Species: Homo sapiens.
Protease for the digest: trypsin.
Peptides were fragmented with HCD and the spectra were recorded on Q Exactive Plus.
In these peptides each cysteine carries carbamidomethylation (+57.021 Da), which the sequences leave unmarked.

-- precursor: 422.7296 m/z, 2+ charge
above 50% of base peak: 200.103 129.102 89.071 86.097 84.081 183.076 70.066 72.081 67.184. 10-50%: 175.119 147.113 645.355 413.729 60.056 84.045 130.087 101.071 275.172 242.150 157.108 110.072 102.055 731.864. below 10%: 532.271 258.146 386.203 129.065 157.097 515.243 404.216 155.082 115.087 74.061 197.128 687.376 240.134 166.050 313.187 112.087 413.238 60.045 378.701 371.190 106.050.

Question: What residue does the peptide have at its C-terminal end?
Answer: Lysine (K).

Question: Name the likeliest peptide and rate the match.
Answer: AQIQEQK
Estimated confidence: high, 99%

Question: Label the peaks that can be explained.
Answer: imm(E-H2O) = 84.045 | imm(K-NH3) = 84.081 | imm(L/I) = 86.097 | imm(Q) = 101.071 | imm(E) = 102.055 | y1-H2O = 129.102 | y1-NH3 = 130.087 | y1 = 147.113 | b2-NH3 = 183.076 | b2 = 200.103 | y2-NH3 = 258.146 | y2 = 275.172 | b3 = 313.187 | int. IQE = 371.190 | y6-NH3++ = 378.701 | y3-H2O = 386.203 | y3 = 404.216 | y4-NH3 = 515.243 | y4 = 532.271 | y5 = 645.355